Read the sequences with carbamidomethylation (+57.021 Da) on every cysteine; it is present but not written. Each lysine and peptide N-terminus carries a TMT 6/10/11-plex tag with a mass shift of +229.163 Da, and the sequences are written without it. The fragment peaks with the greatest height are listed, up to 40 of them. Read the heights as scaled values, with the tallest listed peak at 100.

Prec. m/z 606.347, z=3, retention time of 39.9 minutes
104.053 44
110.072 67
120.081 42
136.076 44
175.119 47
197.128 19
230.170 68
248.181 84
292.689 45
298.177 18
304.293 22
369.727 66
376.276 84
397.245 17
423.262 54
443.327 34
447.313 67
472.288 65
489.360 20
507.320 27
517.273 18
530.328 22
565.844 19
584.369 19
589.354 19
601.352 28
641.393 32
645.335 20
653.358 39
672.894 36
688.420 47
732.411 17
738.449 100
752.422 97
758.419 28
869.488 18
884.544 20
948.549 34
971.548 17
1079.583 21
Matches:
1. M(+15.99)LYVPVMPGHAK - 0.99
Mods: oxidation on M1
Elemental formula: C78[13C]8H139N17[15N]2O19S2
Explained intensity: 60%
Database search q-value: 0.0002
Organism: Rattus norvegicus
Observed mass: 1816.019 Da
Fragment assignments: 376.276 is y1+, 447.313 is y2+, 584.369 is y3+, 292.689 is y3++, 641.393 is y4+, 738.449 is y5+, 369.727 is y5++, 869.488 is y6+, 653.358 is b3+, 752.422 is b4+, 948.549 is b6+, 1079.583 is b7+, 589.354 is b3-CH4SO+, 688.420 is b4-CH4SO+, 884.544 is b6-CH4SO+, 197.128 is int. VP, 104.053 is imm. M, 110.072 is imm. H, 136.076 is imm. Y, 230.170 is tag ion
Apparently also in the isolation window: NLGSINTELQDVQR (3+, m/z 606.00): 175.119 is y1+, 517.273 is y4+, 601.352 is b4+, 645.335 is y5+, 758.419 is y6+

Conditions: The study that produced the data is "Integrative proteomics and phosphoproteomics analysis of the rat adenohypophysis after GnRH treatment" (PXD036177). The analysed material came from Rattus norvegicus. Sample conditions: material: adenohypophysis; multiplexed conditions: negative control and GnRH (gonadorelin) treated. Digestion of the proteins employed trypsin. Run on Q Exactive HF, fragmented with HCD.